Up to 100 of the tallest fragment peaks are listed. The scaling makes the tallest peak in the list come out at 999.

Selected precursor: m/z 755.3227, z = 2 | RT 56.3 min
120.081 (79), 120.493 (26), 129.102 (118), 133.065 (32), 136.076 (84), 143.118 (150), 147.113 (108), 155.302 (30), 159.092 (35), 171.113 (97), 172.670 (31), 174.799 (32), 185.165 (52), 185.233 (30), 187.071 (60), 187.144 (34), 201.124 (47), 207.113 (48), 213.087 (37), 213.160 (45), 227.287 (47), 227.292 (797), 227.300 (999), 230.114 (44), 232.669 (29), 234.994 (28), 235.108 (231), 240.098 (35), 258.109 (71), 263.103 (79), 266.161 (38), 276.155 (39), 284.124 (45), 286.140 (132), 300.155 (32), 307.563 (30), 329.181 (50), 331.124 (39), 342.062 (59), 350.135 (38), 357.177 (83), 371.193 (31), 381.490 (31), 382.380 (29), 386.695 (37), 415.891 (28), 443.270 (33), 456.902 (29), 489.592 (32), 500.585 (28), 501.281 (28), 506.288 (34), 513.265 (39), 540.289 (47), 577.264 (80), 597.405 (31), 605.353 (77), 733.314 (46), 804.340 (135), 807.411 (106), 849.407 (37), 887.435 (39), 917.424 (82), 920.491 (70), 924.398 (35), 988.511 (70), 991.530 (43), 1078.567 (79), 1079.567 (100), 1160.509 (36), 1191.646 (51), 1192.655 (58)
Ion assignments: imm(F) 120.081, y1-H2O 129.102, imm(Y) 136.076, y1 147.113, a2 235.108, b2 263.103, y2 276.155, b3 350.135, y6 804.340, y7 917.424, y9 1160.509
Peptide candidates: {"DFSDQLSDYYEK": "leaning, 75%", "something else": "doubtful, 25%"}

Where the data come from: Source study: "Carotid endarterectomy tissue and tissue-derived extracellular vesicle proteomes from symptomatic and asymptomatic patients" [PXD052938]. In terms of species, the sample is from Homo sapiens. Protease used: trypsin. Instrument and fragmentation method: Orbitrap Exploris 480, HCD.